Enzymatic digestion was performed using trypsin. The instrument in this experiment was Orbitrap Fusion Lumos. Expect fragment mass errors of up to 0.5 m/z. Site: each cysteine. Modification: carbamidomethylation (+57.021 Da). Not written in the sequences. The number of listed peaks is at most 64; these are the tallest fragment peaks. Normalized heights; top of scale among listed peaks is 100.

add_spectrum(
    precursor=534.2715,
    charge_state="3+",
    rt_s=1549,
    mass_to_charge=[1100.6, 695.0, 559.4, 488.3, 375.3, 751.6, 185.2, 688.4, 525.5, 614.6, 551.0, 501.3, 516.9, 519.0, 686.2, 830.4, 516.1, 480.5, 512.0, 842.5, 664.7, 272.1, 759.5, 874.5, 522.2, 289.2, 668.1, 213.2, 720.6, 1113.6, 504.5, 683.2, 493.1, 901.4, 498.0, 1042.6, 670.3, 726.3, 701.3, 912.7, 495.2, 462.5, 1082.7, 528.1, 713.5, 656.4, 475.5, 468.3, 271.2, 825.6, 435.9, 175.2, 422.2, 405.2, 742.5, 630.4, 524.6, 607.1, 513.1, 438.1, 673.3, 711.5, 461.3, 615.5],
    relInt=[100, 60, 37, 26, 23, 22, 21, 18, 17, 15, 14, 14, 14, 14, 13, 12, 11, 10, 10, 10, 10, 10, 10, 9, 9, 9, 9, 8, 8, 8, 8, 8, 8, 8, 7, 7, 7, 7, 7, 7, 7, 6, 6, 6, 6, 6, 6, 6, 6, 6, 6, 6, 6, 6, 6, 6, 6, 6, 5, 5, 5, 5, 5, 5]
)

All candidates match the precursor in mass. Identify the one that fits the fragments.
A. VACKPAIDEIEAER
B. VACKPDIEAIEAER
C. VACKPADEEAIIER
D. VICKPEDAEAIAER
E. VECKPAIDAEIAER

Candidate D, VICKPEDAEAIAER. Count of matched b and y ions: 6 for A, 7 for B, 5 for C, 21 for D and 11 for E.

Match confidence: 99%
Labelled peaks: 175.2 -> y1 | 375.3 -> y3 | 488.3 -> y4 | 559.4 -> y5 | 688.4 -> y6 | 759.5 -> y7 | 874.5 -> y8 | 1100.6 -> y10 | 551.0 -> y10²⁺ | 695.0 -> y12²⁺ | 751.6 -> y13²⁺ | 213.2 -> b2 | 501.3 -> b4 | 842.5 -> b7 | 1042.6 -> b9 | 522.2 -> b9²⁺ | 1113.6 -> b10 | 185.2 -> a2